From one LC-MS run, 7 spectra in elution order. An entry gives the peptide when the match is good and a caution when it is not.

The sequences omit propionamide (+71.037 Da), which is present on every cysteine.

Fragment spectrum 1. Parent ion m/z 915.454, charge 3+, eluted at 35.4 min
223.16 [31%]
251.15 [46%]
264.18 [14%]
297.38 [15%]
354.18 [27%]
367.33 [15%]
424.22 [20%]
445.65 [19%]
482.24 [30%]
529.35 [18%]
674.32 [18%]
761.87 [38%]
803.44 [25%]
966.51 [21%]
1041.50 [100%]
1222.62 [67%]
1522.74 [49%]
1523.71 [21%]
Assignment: HIPASTPVYQQPQQQPAAQSYGGYK [90%]
Assigned peaks:
1041.50 y10+
1222.62 b11+
1522.74 y14+
251.15 b2+
761.87 y14++
223.16 a2+
482.24 internal QQPQ
354.18 internal QQP
803.44 b8+
966.51 b9+
424.22 y4+
674.32 y6+

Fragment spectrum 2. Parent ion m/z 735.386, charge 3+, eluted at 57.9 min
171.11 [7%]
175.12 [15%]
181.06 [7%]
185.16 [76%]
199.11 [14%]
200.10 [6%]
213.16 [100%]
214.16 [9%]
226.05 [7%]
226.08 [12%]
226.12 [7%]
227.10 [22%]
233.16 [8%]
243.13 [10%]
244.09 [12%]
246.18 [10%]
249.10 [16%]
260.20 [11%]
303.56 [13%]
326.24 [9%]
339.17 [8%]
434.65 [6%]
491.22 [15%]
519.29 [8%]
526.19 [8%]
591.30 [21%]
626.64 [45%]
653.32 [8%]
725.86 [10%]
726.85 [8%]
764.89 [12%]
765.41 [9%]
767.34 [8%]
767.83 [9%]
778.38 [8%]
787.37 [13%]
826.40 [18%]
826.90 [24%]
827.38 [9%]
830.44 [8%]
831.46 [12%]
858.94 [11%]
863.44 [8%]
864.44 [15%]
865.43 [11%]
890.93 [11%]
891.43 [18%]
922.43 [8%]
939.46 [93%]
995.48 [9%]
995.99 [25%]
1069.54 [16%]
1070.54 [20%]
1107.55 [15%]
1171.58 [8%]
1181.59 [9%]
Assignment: LVLPEAQVGDERDYVCVVK as its M+1 isotope [90%]
Assigned peaks:
213.16 b2+
939.46 y16++
185.16 a2+
995.99 y17++
826.90 y14++ 13C
227.10 internal PE
591.30 y9++
891.43 y15++ 13C
826.40 y14++
199.11 internal PE-CO
890.93 y15++
246.18 y2+
1181.59 y9+
326.24 b3+
726.85 y12++
519.29 y4+
200.10 internal AQ

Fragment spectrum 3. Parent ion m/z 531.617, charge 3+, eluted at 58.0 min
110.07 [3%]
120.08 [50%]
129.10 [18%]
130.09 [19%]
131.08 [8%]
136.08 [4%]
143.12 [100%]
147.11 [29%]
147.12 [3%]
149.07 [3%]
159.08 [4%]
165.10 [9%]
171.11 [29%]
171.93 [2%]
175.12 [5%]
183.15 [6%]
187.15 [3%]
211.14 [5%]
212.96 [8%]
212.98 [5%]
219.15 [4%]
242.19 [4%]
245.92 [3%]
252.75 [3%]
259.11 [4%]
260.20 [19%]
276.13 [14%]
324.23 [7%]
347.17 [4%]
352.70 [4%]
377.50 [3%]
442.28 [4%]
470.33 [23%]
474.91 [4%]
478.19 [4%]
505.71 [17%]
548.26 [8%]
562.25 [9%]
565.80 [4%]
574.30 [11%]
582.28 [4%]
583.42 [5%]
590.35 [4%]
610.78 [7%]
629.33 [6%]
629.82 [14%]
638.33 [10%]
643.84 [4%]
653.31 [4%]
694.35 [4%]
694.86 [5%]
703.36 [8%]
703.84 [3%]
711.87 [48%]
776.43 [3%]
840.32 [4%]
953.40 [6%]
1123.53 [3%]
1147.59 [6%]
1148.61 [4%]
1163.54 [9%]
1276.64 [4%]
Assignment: AVFQANQDNLPILK with a sodium ion in place of a proton (+21.982 Da); the site is not settled [90%]
Assigned peaks:
143.12 a2+
120.08 imm F
711.87 y12++
171.11 b2+
147.11 y1+
470.33 y4+
130.09 y1-NH3+
260.20 y2+
129.10 y1-H2O+
629.82 y11-NH3++
276.13 internal FQ
574.30 y10++
638.33 y11++
703.36 y12-NH3++
324.23 internal LPI
1147.59 y10+
629.33 y11-H2O++
183.15 internal LP-CO
211.14 internal LP
583.42 y5+
242.19 y2-H2O+
347.17 internal FQA
565.80 y10-NH3++
474.91 y12+++
187.15 y3++

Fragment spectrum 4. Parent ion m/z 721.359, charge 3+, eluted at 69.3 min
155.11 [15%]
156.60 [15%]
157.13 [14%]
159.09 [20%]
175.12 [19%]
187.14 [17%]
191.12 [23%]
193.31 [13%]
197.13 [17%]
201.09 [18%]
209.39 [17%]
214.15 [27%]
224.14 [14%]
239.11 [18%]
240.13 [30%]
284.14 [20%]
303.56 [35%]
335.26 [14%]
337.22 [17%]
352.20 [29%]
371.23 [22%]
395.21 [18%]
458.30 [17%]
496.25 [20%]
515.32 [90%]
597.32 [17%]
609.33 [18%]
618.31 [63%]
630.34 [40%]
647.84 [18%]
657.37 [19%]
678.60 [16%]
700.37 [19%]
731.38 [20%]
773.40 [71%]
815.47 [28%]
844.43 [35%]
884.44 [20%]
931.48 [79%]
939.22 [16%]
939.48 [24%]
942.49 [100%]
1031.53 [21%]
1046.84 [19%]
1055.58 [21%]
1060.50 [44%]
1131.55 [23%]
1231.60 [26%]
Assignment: EKLPWTEFAESAE[+14.0157]DGPTIK [90%]
Assigned peaks:
515.32 y5+
931.48 y9+
773.40 y7+
1060.50 y10+
630.34 y6+
844.43 y8+
240.13 b2-H2O+
1231.60 b10+
1131.55 y11+
371.23 b3+
1031.53 b8+
159.09 imm W
884.44 b7+
284.14 internal PW
201.09 internal AE
458.30 y4+

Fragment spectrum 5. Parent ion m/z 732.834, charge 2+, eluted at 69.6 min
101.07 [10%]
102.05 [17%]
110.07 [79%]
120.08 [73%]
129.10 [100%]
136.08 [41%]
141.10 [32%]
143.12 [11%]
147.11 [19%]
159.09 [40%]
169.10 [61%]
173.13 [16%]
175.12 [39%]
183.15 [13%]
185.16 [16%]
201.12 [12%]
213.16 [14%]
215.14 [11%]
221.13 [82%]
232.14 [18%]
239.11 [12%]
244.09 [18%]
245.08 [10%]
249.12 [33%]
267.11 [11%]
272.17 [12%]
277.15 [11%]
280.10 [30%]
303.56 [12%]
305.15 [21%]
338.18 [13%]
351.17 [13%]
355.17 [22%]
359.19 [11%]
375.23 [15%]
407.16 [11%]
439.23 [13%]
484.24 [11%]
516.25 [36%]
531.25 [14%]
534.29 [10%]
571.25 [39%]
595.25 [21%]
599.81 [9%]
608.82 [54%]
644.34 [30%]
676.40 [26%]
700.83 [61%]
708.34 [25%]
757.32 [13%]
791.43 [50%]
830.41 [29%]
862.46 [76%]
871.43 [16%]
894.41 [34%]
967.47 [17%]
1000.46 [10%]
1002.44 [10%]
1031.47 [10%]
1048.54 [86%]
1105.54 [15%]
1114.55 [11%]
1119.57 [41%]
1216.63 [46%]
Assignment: [+27.9949]-YLEHWLSM[+15.9949]EGR [80%] / something unlisted [20%]
Assigned peaks:
110.07 imm H
700.83 prec-CH4SO++
136.08 imm Y
159.09 imm W
175.12 y1+
571.25 b4+
516.25 y8++
894.41 y7+
644.34 y6-CH4SO+
830.41 y7-CH4SO+
708.34 y6+
305.15 b2+
595.25 y5+
232.14 y2+
967.47 y8-CH4SO+
102.05 imm E
531.25 y5-CH4SO+
757.32 b5+
484.24 y8-CH4SO++
277.15 a2+
1031.47 y8+

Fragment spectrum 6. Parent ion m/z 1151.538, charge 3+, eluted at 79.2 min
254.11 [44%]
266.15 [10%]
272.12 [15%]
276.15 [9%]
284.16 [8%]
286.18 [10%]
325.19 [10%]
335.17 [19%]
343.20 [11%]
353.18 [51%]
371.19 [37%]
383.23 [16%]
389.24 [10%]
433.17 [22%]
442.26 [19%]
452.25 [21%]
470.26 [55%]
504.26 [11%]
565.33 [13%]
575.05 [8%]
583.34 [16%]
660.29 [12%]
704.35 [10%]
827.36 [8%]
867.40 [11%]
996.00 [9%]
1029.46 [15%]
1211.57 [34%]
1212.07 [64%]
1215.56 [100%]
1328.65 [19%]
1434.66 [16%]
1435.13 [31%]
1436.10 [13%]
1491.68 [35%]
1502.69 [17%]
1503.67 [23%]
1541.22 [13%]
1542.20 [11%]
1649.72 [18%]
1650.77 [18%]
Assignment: SPSVVISDDEPGYDLN[+0.9840]LFCIPNHYAEDLEK as its M+1 isotope [90%]
Assigned peaks:
1215.56 y10+
1212.07 y20++
470.26 b5+
353.18 b4-H2O+
254.11 b3-H2O+
371.19 b4+
1491.68 y25++
1435.13 y24++
433.17 internal PGYD
452.25 b5-H2O+
442.26 a5+
1328.65 y11+
1502.69 y12+
583.34 b6+
383.23 internal PSVV
272.12 b3+
1029.46 b10+
1541.22 y26++
565.33 b6-H2O+
343.20 a4+
867.40 y7+
504.26 y4+
704.35 y6+
286.18 internal SVV
325.19 internal IPN
266.15 internal PSV-H2O
389.24 y3+
996.00 y16++
276.15 y2+
284.16 internal PSV

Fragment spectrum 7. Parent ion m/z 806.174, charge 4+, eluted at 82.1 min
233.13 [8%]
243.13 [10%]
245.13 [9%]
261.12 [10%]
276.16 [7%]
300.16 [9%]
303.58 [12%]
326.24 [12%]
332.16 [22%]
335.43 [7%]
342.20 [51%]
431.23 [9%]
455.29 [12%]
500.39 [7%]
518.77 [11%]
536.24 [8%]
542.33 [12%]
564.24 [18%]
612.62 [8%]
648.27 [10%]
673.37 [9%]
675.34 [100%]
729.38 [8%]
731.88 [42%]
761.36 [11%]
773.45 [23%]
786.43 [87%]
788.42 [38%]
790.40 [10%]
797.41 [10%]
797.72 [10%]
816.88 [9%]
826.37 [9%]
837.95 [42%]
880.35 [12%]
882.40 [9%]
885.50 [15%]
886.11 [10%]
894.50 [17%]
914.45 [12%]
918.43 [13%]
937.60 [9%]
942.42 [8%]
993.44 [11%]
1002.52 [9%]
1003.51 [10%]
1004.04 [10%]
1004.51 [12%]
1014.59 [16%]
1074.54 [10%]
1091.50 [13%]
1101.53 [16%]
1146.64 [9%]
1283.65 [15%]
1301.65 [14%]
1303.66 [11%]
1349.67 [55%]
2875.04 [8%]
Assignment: VLELPYAGEELSMLVLLPDDHVPLNSVEK as its M+2 isotope [90%]
Assigned peaks:
675.34 y12++
786.43 b7+
1349.67 y12+
342.20 b3+
731.88 y13++
837.95 y15++
788.42 y14++
332.16 internal LSM
564.24 internal PDDHV
894.50 y16++
1101.53 b10+
1283.65 b12-H2O+
885.50 y8+
1301.65 b12+
326.24 internal LVL
455.29 b4+
261.12 internal PY
243.13 internal LE
245.13 internal ML
431.23 internal SMLV
233.13 internal PY-CO
276.16 y2+

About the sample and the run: Derived from Bos taurus. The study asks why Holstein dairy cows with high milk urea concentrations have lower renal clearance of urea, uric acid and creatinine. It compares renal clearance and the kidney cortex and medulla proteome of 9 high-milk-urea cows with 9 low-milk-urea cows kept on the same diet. For digestion, trypsin was used. The measurements were made on Q Exactive HF.